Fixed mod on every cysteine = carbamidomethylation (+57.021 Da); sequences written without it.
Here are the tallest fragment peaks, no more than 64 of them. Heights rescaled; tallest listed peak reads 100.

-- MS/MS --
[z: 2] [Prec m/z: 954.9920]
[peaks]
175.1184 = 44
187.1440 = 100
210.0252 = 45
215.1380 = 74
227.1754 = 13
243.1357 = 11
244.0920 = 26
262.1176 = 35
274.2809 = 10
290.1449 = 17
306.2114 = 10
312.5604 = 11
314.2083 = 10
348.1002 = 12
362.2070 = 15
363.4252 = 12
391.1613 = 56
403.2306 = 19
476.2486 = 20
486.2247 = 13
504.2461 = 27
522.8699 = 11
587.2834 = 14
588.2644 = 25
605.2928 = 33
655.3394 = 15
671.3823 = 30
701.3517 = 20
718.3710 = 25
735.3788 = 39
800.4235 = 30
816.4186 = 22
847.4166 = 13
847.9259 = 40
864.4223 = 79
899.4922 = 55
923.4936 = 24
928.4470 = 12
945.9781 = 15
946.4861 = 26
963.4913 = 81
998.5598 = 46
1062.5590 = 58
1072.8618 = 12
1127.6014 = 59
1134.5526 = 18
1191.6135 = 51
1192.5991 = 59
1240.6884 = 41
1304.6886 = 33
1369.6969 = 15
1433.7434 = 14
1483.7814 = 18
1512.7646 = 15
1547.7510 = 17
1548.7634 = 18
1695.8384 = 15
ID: TLFNELEVVEGM[Oxidation]KIDR, 0.99
Theoretical neutral mass: 1907.9663 Da; Error: +1.7 ppm; Intensity explained: 81%; Bond coverage: 12 of 15; Neutral mass: 1907.969 Da; Stretches of unproven order: T1-L2, G11-K13
Annotation:
175.1184 y1
187.1440 a2
215.1380 b2
243.1357 int. EL
244.0920 int. NE
262.1176 int. FN
290.1449 y2
362.2070 b3
391.1613 int. FNE
403.2306 y3
476.2486 b4
486.2247 int. NELE
504.2461 int. LFNE
587.2834 b5-H2O
588.2644 b5-NH3
605.2928 b5
671.3823 y6-CH4SO
701.3517 b6-NH3
718.3710 b6
735.3788 y6
800.4235 y7-CH4SO
847.4166 b7
847.9259 y14^2
864.4223 y7
899.4922 y8-CH4SO
945.9781 prec-H2O^2
946.4861 b8
963.4913 y8
998.5598 y9-CH4SO
1062.5590 y9
1127.6014 y10-CH4SO
1191.6135 y10
1192.5991 y10 M+1
1240.6884 y11-CH4SO
1304.6886 y11
1433.7434 y12
1483.7814 y13-CH4SO

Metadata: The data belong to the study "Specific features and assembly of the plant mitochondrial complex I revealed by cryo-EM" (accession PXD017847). This sample is of Brassica oleracea var. botrytis origin. Spectra from Q Exactive.